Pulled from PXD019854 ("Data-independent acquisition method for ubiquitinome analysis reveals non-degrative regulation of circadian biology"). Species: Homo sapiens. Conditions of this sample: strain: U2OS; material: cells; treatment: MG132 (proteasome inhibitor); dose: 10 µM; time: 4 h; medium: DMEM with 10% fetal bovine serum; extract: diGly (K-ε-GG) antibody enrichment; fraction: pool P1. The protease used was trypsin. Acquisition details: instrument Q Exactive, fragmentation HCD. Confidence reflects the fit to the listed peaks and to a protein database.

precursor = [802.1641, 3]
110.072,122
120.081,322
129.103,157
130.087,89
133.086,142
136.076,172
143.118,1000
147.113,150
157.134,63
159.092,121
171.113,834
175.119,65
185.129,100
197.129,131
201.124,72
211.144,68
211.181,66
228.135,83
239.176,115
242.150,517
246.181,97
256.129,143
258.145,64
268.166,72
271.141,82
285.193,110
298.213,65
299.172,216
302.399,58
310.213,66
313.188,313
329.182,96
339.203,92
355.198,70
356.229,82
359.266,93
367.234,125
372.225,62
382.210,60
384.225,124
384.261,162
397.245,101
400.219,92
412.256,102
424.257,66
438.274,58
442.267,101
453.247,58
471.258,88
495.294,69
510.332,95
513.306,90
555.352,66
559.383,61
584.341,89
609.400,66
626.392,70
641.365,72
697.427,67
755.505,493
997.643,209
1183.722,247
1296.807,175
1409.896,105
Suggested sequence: AVAGLAASGLALLLWK(gg)PVTVLVK, probability 0.99
Mods: a diglycine remnant of ubiquitin on K16
Molecular formula: C114H194N28O28
Intensity explained: 66%
Bond coverage: 14 of 22
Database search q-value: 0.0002
From protein: GPI ethanolamine phosphate transferase 3, catalytic subunit (PIGO, Q8TEQ8)
Neutral mass: 2403.470 Da
Order not shown by the fragments: A1-V2, A6-S8, G9-L12, P17-V18, T19-V20
Peak labels: 147.113: y(1) | 246.181: y(2) | 359.266: y(3) | 559.383: y(5) | 755.505: y(7) | 997.643: y(8) | 1183.722: y(9) | 1296.807: y(10) | 1409.896: y(11) | 171.113: b(2) | 242.150: b(3) | 299.172: b(4) | 412.256: b(5) | 641.365: b(8) | 129.103: y(1)-18 | 130.087: y(1)-17 | 143.118: a(2) | 384.261: a(5) | 157.134: internal-LA-28 | 185.129: internal-LA | 197.129: internal-PV | 201.124: internal-VT | 228.135: internal-VAG | 258.145: internal-SGL | 298.213: internal-LAL | 313.188: internal-AGLA | 329.182: internal-ASGL | 397.245: internal-PVTV | 510.332: internal-PVTVL | 609.400: internal-PVTVLV | 159.092: immonium W